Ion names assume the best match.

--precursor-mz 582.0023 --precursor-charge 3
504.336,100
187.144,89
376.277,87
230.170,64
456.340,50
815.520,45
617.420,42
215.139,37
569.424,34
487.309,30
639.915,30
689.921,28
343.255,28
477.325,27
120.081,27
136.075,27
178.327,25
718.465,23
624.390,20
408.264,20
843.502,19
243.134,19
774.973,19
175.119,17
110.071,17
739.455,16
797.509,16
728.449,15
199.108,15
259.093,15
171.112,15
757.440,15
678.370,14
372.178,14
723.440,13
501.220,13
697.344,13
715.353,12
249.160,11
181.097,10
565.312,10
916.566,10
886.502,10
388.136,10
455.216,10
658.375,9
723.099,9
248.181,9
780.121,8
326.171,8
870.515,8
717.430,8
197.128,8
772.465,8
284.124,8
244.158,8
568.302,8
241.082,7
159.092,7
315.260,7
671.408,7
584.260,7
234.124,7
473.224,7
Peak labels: y1 +K(tmt) = 376.277; y2 +Q = 504.336; y3 +I = 617.420; y4 +T = 718.465; y5 +P = 815.520; y5(2+) = 408.264; y6 +T = 916.566; b2 +TI = 215.139; b6 = 715.353; y2-NH3 = 487.309; y2-NH3(2+) = 244.158; y5-H2O = 797.509; b2-H2O = 197.128; b5-H2O = 568.302; b6-H2O = 697.344; a2 = 187.144; internal TP-CO = 171.112; internal TP-H2O = 181.097; internal TP = 199.108; internal EE-H2O = 241.082; internal LE = 243.134; internal EE = 259.093; internal LEE = 372.178; internal EEE = 388.136; internal EEIT = 473.224; internal LEEE = 501.220; cleaved tag = 230.170
Peptide call: TILEEEITPTIQK(tmt)
Est. probability: 99%
Alternatives: n/a
Chemical formula: C75[13C]4H135N16[15N]O26; Monoisotopic mass: 1742.9869 Da; Precursor mass error: -1.0 ppm; Explained intensity: 55%; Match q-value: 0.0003; From protein: Structural maintenance of chromosomes protein 2 (SMC2, O95347); Species: Homo sapiens; Neutral mass: 1742.985 Da

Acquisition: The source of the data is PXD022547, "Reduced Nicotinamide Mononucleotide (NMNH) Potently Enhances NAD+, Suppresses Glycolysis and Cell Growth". Material from Homo sapiens was analysed. The study tests whether reduced nicotinamide mononucleotide (NMNH) raises NAD+ and NADH more strongly than NMN and how it affects glycolysis, the TCA cycle and cell growth. Proteomics of human cultured cells treated with NMNH or control used TMT sixplex labelling, so each run holds a mix of conditions, apparently split into HPLC fractions. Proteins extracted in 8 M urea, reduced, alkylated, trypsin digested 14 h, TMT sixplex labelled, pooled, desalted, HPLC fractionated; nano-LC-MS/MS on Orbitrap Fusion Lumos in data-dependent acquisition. Sample details: material: cultured cells. The protease here was trypsin. For these measurements the instrument was Orbitrap Fusion Lumos and fragmentation was done by HCD.